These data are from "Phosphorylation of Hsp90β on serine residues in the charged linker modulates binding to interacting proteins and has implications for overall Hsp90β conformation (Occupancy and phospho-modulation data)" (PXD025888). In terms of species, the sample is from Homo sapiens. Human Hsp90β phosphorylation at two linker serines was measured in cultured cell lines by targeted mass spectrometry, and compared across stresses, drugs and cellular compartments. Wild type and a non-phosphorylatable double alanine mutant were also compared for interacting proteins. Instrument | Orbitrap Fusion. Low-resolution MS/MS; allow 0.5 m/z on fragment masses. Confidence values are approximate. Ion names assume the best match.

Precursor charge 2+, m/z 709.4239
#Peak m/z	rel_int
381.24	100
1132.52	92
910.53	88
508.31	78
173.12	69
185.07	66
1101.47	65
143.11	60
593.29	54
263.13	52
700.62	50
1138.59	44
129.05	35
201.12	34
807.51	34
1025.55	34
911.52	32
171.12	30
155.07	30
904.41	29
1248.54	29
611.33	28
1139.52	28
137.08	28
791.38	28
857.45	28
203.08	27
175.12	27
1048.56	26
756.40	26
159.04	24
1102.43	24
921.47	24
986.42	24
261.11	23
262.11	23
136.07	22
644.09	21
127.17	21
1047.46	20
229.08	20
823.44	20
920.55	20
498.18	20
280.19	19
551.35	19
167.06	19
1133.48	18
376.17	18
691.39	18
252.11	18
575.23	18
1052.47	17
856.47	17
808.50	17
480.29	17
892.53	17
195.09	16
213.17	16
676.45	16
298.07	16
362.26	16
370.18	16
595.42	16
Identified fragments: y1 +R[Label:13C(6)15N(4)] = 185.07, y3 +QG = 370.18, y4 +Q = 498.18, y5 +I = 611.33, y7 +IV = 823.44, y8 +S = 910.53, y9 +D = 1025.55, y10 +L = 1138.59, b2 +LR[Label:13C(6)15N(4)] = 280.19, b4 +LD = 508.31, b5 +S = 595.42, b7 +IV = 807.51, b8 +I = 920.55, b9 +Q = 1048.56, y1-H2O = 167.06, y5-H2O = 593.29, y8-H2O = 892.53, b2-NH3 = 263.13, b3-NH3 = 376.17, b6-NH3 = 691.39, a2 = 252.11, a4 or y4-H2O = 480.29, parent-H2O(2+) = 700.62, b7+i = 808.50, y8+i = 911.52, y10+i = 1139.52
Call: LR[Label:13C(6)15N(4)]LDSIVIQQGR[Label:13C(6)15N(4)]
Estimated confidence: 99%
Modifications: a heavy SILAC label on R2 and a heavy SILAC label on R12; Monoisotopic mass: 1416.8316 Da; Error: +1.2 ppm; Explained intensity: 42%